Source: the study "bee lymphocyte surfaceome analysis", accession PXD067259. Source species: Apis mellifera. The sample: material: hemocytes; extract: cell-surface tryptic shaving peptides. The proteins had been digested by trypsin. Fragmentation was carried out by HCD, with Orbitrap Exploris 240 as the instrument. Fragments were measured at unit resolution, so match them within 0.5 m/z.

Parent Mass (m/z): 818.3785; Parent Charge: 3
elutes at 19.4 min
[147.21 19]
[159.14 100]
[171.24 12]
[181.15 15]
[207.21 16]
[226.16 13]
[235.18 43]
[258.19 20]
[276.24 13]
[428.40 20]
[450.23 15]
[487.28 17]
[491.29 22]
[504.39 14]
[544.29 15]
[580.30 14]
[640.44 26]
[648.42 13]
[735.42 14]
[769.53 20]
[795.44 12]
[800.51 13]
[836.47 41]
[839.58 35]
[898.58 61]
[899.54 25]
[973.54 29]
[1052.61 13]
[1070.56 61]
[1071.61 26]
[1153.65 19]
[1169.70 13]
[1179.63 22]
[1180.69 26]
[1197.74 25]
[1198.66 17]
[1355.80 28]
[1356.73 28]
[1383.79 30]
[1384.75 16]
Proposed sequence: GTLRPDEEPTTWPHTEDSQEK (0.99)
Modifications: none | Calculated mass: 2452.1143 Da | Cleavages seen: 12 of 20 | From protein: ATP synthase subunit d, mitochondrial (LOC410557, A0A7M7GTN2) | Order taken from the database: G1-R4, P5-D6, P9-T11, E16-D17, S18-Q19
Peak labels:
[147.21 19] <y1>
[159.14 100] <none>
[171.24 12] <none>
[181.15 15] <none>
[207.21 16] <none>
[226.16 13] <none>
[235.18 43] <none>
[258.19 20] <y2-H2O>
[276.24 13] <y2>
[428.40 20] <b4>
[450.23 15] <none>
[487.28 17] <y8^2+ or y12^3+>
[491.29 22] <y4>
[504.39 14] <none>
[544.29 15] <none>
[580.30 14] <none>
[640.44 26] <b6>
[648.42 13] <none>
[735.42 14] <y6>
[769.53 20] <b7>
[795.44 12] <none>
[800.51 13] <b14-H2O^2+>
[836.47 41] <y7>
[839.58 35] <none>
[898.58 61] <b8>
[899.54 25] <b8 13C>
[973.54 29] <y8>
[1052.61 13] <y9-H2O>
[1070.56 61] <y9>
[1071.61 26] <y9 13C>
[1153.65 19] <none>
[1169.70 13] <none>
[1179.63 22] <b11-H2O>
[1180.69 26] <b11-NH3>
[1197.74 25] <b11>
[1198.66 17] <none>
[1355.80 28] <none>
[1356.73 28] <none>
[1383.79 30] <b12>
[1384.75 16] <b12 13C>